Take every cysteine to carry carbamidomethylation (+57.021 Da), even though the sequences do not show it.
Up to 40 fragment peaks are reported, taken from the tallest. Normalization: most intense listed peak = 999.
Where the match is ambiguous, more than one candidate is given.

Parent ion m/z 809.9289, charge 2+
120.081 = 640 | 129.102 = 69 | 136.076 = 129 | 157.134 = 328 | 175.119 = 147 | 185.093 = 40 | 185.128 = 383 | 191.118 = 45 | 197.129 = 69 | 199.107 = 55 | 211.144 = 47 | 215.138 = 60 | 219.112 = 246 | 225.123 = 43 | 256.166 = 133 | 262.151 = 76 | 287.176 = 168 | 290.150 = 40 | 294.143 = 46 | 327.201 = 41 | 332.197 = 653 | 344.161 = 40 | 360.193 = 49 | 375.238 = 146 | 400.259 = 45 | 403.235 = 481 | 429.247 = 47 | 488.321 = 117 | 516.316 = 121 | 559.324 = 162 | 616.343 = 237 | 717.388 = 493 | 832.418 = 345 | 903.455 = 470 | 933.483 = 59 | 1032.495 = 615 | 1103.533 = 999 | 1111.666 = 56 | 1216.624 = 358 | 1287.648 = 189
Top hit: ALFALAEADTGPSLSR (very high)
Calculated mass: 1617.8362 Da | Share of listed intensity explained: 87% | Bond coverage: 13 of 15
Peak assignments:
y11 1103.533
b3 332.197
immonium F 120.081
y10 1032.495
y7 717.388
b4 403.235
y9 903.455
b2 185.128
y12 1216.624
y8 832.418
a2 157.134
int. FA 219.112
y6 616.343
y13 1287.648
y5 559.324
y1 175.119
y3 375.238
int. ALA 256.166
b5 516.316
a5 488.321
y2 262.151
int. FA-28 191.118
int. PS 185.093

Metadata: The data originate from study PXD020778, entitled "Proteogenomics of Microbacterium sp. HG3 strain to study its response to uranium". organism=Microbacterium sp. The sample: strain: HG3. Proteins were subjected to digestion with trypsin. Note that the instrument was Q Exactive HF.